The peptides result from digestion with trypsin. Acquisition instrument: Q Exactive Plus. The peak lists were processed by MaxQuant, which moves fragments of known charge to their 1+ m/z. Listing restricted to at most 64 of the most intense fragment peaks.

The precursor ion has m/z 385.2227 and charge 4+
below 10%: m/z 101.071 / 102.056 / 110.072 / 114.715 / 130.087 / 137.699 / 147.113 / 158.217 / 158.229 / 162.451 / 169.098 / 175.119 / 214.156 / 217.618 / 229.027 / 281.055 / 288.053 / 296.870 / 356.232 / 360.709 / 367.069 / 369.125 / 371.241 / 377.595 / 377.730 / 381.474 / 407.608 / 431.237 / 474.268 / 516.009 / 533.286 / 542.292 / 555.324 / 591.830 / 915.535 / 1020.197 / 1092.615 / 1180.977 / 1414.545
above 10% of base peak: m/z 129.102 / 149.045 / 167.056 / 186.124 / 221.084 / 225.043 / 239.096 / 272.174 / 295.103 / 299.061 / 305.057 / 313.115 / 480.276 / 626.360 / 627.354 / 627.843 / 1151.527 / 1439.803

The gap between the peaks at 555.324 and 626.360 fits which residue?
Subtraction gives 71.036, which matches the residue mass of alanine (A) (71.037).

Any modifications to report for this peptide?
None.

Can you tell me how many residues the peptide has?
Length: 15 residues.

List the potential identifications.
VGKAVEEAKATGHIK [99%]

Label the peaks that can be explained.
a2+ = 129.102; y12++ = 627.354; y14+++ = 480.276; y6+ = 626.360; y1+ = 147.113; imm. H = 110.072; y10++ = 542.292; y11++ = 591.830; b4+ = 356.232; y7++ = 377.730; y5+ = 555.324; imm. E = 102.056; y10-H2O++ = 533.286; y1-NH3+ = 130.087

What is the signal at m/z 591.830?
Ion: y11++. m/z: 591.830. Corresponds to the last 11 residues (VEEAKATGHIK), charge 2+.

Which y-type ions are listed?
y1, y5, y6, y7, y10, y11, y12 and y14.